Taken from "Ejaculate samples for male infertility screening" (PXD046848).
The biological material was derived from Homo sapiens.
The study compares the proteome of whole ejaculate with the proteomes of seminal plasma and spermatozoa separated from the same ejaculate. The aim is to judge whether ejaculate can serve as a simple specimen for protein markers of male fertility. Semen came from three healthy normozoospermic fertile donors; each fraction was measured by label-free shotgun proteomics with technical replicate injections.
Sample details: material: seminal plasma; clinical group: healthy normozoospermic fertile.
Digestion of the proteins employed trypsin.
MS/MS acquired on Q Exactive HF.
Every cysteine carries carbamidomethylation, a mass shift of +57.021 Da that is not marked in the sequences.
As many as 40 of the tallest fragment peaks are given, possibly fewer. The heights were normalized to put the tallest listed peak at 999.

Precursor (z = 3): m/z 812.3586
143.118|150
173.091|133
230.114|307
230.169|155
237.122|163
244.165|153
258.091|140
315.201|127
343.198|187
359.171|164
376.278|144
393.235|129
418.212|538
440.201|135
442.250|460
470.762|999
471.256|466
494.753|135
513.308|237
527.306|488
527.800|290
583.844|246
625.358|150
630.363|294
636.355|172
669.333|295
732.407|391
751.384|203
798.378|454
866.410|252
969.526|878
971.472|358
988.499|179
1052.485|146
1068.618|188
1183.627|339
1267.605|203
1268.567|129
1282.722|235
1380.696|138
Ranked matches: none found
Neutral mass: 2434.054 Da